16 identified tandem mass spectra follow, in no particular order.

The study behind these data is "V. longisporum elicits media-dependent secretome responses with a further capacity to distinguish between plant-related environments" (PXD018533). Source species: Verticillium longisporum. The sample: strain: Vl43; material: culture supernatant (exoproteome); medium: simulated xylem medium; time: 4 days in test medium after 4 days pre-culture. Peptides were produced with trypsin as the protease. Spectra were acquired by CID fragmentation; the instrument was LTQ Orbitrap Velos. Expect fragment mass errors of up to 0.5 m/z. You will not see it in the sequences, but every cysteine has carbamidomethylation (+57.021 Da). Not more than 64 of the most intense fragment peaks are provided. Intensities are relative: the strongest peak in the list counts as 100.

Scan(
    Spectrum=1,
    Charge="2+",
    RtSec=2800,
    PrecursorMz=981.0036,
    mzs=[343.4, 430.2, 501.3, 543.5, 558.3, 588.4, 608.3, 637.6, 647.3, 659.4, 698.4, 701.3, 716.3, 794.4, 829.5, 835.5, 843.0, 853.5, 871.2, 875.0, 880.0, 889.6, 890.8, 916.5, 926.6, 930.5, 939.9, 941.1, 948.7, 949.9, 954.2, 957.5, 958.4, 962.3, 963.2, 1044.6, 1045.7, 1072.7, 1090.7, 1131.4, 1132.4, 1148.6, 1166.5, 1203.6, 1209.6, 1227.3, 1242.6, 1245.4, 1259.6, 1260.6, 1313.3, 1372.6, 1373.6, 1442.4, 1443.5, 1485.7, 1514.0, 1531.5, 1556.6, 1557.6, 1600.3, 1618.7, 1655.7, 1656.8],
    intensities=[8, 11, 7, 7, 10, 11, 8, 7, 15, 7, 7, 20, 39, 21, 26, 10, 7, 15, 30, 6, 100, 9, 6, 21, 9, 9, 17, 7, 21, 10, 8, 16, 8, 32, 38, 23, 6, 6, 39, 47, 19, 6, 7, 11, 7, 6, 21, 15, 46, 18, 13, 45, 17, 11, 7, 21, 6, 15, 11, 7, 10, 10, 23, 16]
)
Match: TTPETDLICTLGTGASPVK, high
Modifications: only the fixed ones | Share of listed intensity explained: 34% | Precursor neutral mass: 1959.993 Da
Assigned peaks: 880.0 y17++, 1090.7 y11, 716.3 y8, 871.2 b8, 829.5 y9, 1531.5 b15, 853.5 b8-H2O, 1245.4 b11, 1203.6 y12, 430.2 y4, 558.3 y6, 1618.7 b16, 930.5 y10, 343.4 y3, 501.3 y5, 698.4 y8-H2O, 659.4 y7, 1072.7 y11-H2O

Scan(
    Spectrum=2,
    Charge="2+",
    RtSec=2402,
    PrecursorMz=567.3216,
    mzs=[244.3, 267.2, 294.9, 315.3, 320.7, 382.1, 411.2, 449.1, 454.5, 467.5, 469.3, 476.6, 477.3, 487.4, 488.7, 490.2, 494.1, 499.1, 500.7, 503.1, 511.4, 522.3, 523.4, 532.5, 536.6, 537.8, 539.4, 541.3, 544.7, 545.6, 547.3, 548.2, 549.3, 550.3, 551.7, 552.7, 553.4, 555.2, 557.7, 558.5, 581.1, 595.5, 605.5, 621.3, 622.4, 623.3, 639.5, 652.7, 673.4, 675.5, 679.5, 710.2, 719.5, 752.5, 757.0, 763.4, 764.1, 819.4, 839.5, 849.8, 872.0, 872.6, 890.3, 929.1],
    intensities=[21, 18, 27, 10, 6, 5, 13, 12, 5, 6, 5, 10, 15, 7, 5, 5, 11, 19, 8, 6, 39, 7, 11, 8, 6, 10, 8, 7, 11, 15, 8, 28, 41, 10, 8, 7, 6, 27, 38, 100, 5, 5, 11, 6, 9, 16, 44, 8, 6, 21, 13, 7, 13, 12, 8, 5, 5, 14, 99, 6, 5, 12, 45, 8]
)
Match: FFSIQPVAPK, very high
Modifications: none | Share of listed intensity explained: 47% | Precursor neutral mass: 1132.629 Da
Assigned peaks: 558.5 precursor-H2O++, 839.5 y8, 890.3 b8, 639.5 y6, 511.4 y5, 244.3 y2, 267.2 a2, 623.3 b5, 477.3 b4-H2O, 819.4 b7, 752.5 y7, 872.6 b8-H2O, 494.1 y9++, 315.3 y3, 622.4 y6-NH3, 382.1 b3

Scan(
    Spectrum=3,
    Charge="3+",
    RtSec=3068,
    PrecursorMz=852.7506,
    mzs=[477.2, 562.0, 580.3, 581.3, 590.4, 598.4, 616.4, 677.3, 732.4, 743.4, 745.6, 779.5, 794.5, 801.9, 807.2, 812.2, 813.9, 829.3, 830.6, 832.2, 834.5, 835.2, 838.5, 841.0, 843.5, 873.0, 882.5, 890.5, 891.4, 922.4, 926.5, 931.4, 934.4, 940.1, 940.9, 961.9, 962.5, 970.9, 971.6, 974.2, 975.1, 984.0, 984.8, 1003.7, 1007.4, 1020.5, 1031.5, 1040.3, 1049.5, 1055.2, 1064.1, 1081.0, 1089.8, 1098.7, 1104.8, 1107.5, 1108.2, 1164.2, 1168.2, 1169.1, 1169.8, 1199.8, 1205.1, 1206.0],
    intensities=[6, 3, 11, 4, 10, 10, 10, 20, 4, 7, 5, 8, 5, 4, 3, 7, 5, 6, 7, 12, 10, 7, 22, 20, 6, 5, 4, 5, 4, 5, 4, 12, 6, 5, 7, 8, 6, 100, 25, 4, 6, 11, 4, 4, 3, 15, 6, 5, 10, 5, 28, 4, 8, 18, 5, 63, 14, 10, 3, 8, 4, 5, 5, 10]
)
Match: GTALSSVPVGHVDTWDAWSIDTNK, very high
Modifications: none | Share of listed intensity explained: 53% | Precursor neutral mass: 2555.230 Da
Assigned peaks: 970.9 y17++, 1107.5 y20++, 1064.1 y19++, 838.5 b17-H2O++, 677.3 y6, 1020.5 y18++, 931.4 b18-H2O++, 984.0 b19++, 1206.0 b23++, 598.4 b7-H2O, 616.4 b7, 590.4 y5, 1049.5 y9, 1164.2 y21++, 477.2 y4, 934.4 y8, 1199.8 y22++, 873.0 y15++

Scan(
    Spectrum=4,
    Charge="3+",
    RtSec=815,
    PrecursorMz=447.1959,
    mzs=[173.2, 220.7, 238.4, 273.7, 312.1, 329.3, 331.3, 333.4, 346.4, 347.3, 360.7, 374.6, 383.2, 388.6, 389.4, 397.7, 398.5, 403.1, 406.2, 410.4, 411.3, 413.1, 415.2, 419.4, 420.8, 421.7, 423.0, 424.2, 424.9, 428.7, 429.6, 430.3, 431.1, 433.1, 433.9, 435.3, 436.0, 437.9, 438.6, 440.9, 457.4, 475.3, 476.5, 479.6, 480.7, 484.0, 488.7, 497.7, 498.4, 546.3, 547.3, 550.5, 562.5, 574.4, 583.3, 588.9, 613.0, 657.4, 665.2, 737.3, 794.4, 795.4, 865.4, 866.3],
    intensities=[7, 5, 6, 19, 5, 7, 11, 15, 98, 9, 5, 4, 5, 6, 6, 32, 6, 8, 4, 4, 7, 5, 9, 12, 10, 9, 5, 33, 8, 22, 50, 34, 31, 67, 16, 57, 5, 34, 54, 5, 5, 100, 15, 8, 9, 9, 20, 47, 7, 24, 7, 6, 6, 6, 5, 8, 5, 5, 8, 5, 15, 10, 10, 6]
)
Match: YKEEDEAEGNR, very high
Modifications: none | Share of listed intensity explained: 47% | Precursor neutral mass: 1338.566 Da
Assigned peaks: 475.3 y4, 346.4 y3, 433.1 b7++, 497.7 b8++, 424.2 b7-H2O++, 397.7 b6++, 546.3 y5, 273.7 y5++, 794.4 b6, 333.4 b5++, 476.5 y4 isotope, 865.4 b7, 795.4 b6 isotope, 588.9 y10++, 547.3 y5 isotope, 866.3 b7 isotope, 583.3 b10++

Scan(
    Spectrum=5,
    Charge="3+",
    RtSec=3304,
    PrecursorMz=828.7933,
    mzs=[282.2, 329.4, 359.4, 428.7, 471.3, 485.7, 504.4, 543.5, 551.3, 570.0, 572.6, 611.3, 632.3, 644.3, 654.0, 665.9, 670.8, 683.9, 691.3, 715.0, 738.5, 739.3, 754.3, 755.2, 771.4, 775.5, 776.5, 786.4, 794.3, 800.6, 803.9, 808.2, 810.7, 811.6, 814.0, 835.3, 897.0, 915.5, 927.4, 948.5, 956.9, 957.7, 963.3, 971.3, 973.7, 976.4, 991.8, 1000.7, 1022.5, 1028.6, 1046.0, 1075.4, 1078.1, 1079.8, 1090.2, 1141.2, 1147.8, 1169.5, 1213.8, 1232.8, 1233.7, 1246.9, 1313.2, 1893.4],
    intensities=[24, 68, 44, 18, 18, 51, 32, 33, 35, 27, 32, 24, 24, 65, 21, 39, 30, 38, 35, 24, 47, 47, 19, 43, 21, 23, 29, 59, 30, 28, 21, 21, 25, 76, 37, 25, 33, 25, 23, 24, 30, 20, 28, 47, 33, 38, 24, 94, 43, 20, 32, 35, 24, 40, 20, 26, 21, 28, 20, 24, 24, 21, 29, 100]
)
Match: KEVLLSAGAFQSPQLLMVSGVGPR, high
Modifications: none | Share of listed intensity explained: 18% | Taxon: Verticillium longisporum | Precursor neutral mass: 2483.358 Da
Assigned peaks: 1000.7 b19++, 329.4 y3, 485.7 y5, 572.6 y6, 670.8 b6, 835.3 y16-H2O++, 915.5 y9, 991.8 b19-H2O++, 948.5 b18-H2O++, 428.7 y4

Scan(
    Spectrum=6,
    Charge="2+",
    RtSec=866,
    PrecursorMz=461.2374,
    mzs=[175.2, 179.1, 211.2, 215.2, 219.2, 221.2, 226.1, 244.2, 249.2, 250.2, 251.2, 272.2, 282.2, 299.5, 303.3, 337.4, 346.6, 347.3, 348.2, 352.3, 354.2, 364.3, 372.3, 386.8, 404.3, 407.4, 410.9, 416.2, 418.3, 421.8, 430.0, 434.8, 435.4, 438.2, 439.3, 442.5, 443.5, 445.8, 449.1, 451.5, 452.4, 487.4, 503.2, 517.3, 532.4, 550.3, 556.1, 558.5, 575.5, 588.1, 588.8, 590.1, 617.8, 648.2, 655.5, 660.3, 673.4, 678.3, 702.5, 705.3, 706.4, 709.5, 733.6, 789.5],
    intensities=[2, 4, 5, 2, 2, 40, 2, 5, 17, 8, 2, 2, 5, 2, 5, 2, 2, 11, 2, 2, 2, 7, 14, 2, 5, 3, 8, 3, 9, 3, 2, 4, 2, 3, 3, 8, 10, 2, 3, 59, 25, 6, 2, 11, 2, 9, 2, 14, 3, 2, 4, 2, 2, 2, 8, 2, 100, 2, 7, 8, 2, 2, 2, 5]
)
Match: TFDADKPK, very high
Modifications: none | Share of listed intensity explained: 46% | Precursor neutral mass: 920.460 Da
Assigned peaks: 673.4 y6, 221.2 a2, 249.2 b2, 372.3 y3, 558.5 y5, 550.3 b5, 410.9 y7++, 655.5 y6-H2O, 364.3 b3, 487.4 y4, 678.3 b6, 435.4 b4

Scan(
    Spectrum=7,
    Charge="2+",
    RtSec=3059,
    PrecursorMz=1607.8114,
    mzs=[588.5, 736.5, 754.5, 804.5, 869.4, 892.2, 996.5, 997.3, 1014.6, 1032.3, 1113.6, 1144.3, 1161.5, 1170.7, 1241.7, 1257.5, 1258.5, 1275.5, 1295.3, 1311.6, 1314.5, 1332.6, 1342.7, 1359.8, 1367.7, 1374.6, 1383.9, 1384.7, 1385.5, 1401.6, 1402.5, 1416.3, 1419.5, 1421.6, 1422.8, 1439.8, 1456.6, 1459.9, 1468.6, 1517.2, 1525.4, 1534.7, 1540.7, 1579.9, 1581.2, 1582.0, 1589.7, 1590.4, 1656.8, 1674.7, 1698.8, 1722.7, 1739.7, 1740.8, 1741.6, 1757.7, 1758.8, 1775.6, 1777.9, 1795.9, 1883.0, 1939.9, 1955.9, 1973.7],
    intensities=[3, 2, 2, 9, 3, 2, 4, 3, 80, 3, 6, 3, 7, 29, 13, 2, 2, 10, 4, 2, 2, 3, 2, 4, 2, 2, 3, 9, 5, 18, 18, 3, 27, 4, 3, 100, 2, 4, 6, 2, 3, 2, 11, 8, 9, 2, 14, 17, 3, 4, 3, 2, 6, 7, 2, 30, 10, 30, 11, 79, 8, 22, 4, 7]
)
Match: NGIVIEQDYENGSPTGTPTAGVPITDLTINK, very high
Modifications: none | Share of listed intensity explained: 84% | Precursor neutral mass: 3213.608 Da
Assigned peaks: 1439.8 y14, 1014.6 y9, 1795.9 y18, 1775.6 b17, 1757.7 b17-H2O, 1170.7 y11, 1419.5 b13, 1939.9 y20, 1401.6 b13-H2O, 1589.7 a15, 1241.7 y12, 1540.7 y15, 1777.9 y18-H2O, 1758.8 b17-H2O isotope, 1275.5 b11, 804.5 y7, 1883.0 y19, 1579.9 y16-H2O, 1973.7 b19, 1161.5 b10, 1113.6 y10, 1421.6 y14-H2O, 1359.8 y26++, 1295.3 y25++, 1674.7 b16, 996.5 y9-H2O, 1955.9 b19-H2O, 869.4 b8, 1416.3 y27++, 588.5 y5, 1032.3 b9, 1144.3 b10-NH3, 1332.6 b12, 1698.8 y17, 1656.8 b16-H2O, 1258.5 b11-NH3, 1314.5 b12-H2O, 1257.5 b11-H2O, 754.5 b7, 736.5 b7-H2O, 1342.7 y13

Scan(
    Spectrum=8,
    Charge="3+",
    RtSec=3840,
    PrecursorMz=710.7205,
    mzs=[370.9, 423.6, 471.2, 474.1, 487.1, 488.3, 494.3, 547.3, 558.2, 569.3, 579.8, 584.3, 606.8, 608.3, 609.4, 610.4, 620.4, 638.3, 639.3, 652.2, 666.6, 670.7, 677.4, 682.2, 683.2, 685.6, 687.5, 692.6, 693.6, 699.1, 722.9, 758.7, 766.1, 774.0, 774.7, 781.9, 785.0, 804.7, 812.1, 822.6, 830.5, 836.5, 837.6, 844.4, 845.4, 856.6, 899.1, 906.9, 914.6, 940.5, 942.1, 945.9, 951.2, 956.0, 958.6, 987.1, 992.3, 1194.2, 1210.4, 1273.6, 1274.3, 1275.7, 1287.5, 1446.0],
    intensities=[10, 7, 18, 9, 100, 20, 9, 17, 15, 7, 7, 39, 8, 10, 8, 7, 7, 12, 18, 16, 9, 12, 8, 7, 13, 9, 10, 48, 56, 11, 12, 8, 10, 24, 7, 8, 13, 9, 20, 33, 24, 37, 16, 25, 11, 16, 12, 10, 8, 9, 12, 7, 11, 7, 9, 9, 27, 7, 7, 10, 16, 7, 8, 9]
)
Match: SAAAAVLFLTDITGIQAPENK, high
Modifications: none | Share of listed intensity explained: 38% | Precursor neutral mass: 2129.140 Da
Assigned peaks: 487.1 y4, 584.3 b7, 822.6 b17++, 992.3 b20++, 844.4 b9, 830.5 y15++, 774.0 y14++, 471.2 b6, 558.2 y5, 942.1 y18-H2O++, 638.3 b13++, 722.9 b15++, 951.2 y18++, 845.4 b9 isotope, 666.6 b14++

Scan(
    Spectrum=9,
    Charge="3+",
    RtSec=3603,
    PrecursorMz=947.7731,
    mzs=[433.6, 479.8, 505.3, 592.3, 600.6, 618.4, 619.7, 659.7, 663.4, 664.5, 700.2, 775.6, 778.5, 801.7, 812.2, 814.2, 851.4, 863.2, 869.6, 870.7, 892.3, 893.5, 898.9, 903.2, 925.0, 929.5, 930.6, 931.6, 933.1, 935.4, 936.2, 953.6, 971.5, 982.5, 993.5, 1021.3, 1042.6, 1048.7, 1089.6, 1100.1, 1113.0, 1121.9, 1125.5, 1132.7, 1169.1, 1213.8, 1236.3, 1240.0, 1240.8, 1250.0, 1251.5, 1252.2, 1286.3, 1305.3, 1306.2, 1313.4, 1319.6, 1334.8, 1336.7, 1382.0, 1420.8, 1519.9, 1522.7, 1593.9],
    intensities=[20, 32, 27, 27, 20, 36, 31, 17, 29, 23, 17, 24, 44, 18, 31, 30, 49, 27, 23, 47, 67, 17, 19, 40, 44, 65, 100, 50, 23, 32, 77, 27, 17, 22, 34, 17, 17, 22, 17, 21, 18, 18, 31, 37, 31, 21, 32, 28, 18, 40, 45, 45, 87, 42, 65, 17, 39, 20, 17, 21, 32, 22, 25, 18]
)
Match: DIIQETSDSLLAGM[Oxidation]DGWTTQASCIGR, high
Modifications: oxidation on M14 | Share of listed intensity explained: 28% | Precursor neutral mass: 2840.297 Da
Assigned peaks: 892.3 y8, 870.7 y16++, 778.5 y14++, 925.0 b17++, 1305.3 b24++, 993.5 y9, 1236.3 y11, 1169.1 b22++, 1125.5 b21++, 814.2 y15++, 663.4 b13-H2O++ or y6, 1240.0 b23-H2O++, 592.3 y5, 505.3 y4, 1121.9 y21++, 1113.0 y21-H2O++, 893.5 y8 isotope, 700.2 b6

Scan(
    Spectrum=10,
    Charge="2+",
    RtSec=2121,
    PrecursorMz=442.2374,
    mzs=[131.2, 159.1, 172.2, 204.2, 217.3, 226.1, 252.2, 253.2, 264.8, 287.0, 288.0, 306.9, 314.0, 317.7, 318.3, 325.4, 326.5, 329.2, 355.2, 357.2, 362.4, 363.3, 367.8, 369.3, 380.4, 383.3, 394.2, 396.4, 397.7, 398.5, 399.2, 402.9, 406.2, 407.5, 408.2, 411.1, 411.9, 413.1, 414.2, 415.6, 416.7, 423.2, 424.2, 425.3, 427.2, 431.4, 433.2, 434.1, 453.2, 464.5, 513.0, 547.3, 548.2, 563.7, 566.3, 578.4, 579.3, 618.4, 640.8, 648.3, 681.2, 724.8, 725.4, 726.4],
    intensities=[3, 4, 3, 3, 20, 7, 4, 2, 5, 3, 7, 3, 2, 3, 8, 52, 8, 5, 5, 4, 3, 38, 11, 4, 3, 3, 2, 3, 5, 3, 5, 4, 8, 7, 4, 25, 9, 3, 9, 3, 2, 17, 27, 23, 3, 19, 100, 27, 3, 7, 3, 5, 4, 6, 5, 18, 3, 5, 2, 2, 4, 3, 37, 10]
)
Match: GTFFLNGK, very high
Modifications: none | Share of listed intensity explained: 39% | Precursor neutral mass: 882.460 Da
Assigned peaks: 433.2 precursor-H2O++, 363.3 y6++, 725.4 y6, 431.4 y4, 578.4 y5, 726.4 y6 isotope, 318.3 y3, 566.3 b5, 159.1 b2, 131.2 a2, 204.2 y2, 579.3 y5 isotope, 453.2 b4

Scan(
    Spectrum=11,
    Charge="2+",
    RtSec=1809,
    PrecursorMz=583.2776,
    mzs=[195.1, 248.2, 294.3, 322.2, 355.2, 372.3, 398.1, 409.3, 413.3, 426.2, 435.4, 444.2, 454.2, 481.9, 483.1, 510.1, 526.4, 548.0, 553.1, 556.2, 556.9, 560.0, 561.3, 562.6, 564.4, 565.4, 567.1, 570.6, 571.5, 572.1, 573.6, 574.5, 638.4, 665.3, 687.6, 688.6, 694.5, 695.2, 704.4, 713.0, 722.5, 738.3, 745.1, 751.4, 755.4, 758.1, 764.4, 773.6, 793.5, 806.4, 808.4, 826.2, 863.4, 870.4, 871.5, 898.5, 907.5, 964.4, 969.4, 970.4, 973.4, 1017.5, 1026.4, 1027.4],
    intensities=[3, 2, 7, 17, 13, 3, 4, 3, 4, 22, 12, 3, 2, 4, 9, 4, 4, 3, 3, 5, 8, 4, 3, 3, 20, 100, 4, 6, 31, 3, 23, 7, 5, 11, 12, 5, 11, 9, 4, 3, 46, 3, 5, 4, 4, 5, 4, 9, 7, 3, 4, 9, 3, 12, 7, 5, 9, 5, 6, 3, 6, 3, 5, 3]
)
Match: EENAGTEIFR, very high
Modifications: none | Share of listed intensity explained: 29% | Precursor neutral mass: 1164.541 Da
Assigned peaks: 722.5 y6, 426.2 b4-H2O, 564.4 y4, 322.2 y2, 355.2 b3-H2O, 435.4 y3, 665.3 y5, 907.5 y8, 793.5 y7, 704.4 y6-H2O, 444.2 b4

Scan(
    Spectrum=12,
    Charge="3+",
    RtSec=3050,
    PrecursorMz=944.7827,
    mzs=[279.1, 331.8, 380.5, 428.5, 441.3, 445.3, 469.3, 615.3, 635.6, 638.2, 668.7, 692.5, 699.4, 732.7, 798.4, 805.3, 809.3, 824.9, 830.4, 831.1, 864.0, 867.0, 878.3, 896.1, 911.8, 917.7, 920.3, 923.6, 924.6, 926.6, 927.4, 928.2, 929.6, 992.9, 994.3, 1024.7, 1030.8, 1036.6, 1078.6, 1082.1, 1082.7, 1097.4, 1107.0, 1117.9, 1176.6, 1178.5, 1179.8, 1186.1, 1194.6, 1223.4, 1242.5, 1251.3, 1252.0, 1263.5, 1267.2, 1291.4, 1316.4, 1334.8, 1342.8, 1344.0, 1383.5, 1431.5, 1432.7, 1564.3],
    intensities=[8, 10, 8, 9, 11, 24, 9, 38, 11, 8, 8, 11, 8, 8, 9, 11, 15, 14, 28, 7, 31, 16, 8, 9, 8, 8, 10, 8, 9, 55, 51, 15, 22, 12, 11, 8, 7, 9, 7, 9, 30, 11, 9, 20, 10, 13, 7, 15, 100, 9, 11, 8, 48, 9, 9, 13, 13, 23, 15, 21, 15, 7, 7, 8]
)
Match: SNPAATQYDTETAVNYYLSQGINPSK, high
Modifications: none | Share of listed intensity explained: 46% | Precursor neutral mass: 2831.326 Da
Assigned peaks: 1194.6 b22++, 1252.0 b23++, 615.3 y6, 864.0 b16++, 830.4 y8, 445.3 y4, 1334.8 b25-H2O++, 1344.0 b25++, 1383.5 y12, 1316.4 y24++, 1178.5 b11, 992.9 b18-H2O++, 805.3 a8, 441.3 b5, 692.5 y12++, 1242.5 b23-H2O++, 920.3 a9, 1036.6 b19-H2O++, 1082.1 y19++, 732.7 y13-H2O++, 1432.7 b14-NH3, 1431.5 b14-H2O

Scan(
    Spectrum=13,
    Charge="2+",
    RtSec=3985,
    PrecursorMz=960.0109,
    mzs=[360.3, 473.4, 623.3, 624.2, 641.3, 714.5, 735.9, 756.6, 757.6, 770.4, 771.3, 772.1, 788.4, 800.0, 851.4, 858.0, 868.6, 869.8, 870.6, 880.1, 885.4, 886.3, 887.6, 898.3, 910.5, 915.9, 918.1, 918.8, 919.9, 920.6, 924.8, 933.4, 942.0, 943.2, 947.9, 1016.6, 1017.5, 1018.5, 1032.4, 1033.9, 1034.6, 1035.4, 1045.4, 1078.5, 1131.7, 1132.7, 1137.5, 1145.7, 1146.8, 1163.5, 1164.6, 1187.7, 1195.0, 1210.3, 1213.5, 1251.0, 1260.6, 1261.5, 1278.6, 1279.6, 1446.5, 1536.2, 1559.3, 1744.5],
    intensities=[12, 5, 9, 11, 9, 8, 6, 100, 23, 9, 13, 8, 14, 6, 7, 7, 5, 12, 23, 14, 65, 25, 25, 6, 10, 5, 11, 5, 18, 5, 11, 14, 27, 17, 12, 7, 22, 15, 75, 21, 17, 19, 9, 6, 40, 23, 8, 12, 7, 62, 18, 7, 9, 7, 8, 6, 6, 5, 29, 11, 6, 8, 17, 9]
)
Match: GVNLGSLFVFEPWIANR, very high
Modifications: none | Share of listed intensity explained: 66% | Precursor neutral mass: 1918.007 Da
Assigned peaks: 756.6 y6, 1032.4 y8, 885.4 y7, 1163.5 b11, 1131.7 y9, 1278.6 y10, 886.3 y7 isotope, 887.6 b9, 870.6 b9-NH3, 757.6 y6 isotope, 1132.7 y9 isotope, 1017.5 b10-NH3, 1164.6 b11 isotope, 1034.6 b10, 1018.5 b10-NH3 isotope, 788.4 b8, 771.3 b8-NH3, 360.3 y3, 1145.7 b11-H2O, 624.2 b7-NH3, 1279.6 y10 isotope, 770.4 b8-H2O, 641.3 b7, 623.3 b7-H2O, 1016.6 b10-H2O, 1146.8 b11-H2O isotope, 473.4 y4, 868.6 y7-NH3

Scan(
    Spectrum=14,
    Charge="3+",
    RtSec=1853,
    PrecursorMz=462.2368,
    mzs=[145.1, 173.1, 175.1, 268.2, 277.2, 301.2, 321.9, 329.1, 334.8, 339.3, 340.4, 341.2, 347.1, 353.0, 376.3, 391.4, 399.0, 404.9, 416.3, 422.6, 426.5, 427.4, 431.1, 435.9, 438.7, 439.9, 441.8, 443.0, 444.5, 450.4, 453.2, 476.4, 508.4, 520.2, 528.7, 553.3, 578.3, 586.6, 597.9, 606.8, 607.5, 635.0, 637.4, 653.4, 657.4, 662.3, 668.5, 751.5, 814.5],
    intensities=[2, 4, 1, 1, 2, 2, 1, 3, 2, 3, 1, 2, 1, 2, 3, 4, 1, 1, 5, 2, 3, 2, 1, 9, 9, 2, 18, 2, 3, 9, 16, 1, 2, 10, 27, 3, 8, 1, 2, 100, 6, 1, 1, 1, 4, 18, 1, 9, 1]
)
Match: ATGVQFLDHPSGR, very high
Modifications: none | Share of listed intensity explained: 57% | Precursor neutral mass: 1383.689 Da
Assigned peaks: 606.8 y11++, 528.7 y9++, 520.2 y9-H2O++ or y9-NH3++, 438.7 y12+++, 578.3 y10++, 416.3 y4, 173.1 b2, 391.4 y7++, 657.4 y12++, 553.3 y5, 329.1 b4, 277.2 y5++, 334.8 y6++

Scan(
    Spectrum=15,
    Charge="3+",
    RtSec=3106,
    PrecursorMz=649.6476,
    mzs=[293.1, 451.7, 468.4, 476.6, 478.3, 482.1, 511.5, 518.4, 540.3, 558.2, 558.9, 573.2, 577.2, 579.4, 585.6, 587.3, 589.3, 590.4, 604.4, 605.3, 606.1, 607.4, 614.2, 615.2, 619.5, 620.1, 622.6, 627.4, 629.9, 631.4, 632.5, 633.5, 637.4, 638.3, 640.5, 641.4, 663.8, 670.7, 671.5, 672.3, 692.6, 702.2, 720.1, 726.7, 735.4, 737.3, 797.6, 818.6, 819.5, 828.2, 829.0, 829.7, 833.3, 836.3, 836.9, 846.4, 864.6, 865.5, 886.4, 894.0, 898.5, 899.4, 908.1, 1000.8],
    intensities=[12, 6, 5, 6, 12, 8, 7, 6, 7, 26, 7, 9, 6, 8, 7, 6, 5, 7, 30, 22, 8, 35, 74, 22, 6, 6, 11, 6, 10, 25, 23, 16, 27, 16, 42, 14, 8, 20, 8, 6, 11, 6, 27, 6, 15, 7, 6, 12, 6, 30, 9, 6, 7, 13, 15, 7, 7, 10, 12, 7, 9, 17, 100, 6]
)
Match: ITQNFPGEINLIENACN, high
Modifications: only the fixed ones | Share of listed intensity explained: 36% | Precursor neutral mass: 1945.921 Da
Assigned peaks: 908.1 b16++, 614.2 b11++, 607.4 y5, 604.4 b5, 828.2 b15++, 558.2 b10++, 735.4 b13++, 293.1 y2, 478.3 y4, 589.3 y5-H2O

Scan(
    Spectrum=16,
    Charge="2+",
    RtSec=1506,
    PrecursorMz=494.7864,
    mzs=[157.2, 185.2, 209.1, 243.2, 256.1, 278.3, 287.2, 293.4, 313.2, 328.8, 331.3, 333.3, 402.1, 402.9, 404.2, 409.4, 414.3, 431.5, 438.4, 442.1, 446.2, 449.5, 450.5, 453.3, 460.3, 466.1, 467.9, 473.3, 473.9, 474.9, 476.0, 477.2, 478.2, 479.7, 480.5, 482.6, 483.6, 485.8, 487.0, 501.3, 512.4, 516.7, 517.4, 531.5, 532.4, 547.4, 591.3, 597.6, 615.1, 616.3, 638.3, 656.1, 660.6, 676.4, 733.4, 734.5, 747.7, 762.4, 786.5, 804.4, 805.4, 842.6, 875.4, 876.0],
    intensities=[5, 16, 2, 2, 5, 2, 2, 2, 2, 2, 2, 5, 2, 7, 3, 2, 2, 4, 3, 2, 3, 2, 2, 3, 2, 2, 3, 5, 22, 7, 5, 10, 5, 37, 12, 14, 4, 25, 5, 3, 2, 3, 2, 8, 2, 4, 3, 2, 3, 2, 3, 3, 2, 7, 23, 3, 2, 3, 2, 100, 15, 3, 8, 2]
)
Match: LAAGETLSVK, very high
Modifications: none | Share of listed intensity explained: 53% | Precursor neutral mass: 987.558 Da
Assigned peaks: 804.4 y8, 485.8 precursor-H2O++, 733.4 y7, 185.2 b2, 805.4 y8 isotope, 875.4 y9, 402.9 y8++, 676.4 y6, 333.3 y3, 157.2 a2, 256.1 b3, 547.4 y5, 842.6 b9, 446.2 y4, 734.5 y7 isotope, 438.4 y9++, 638.3 b7-H2O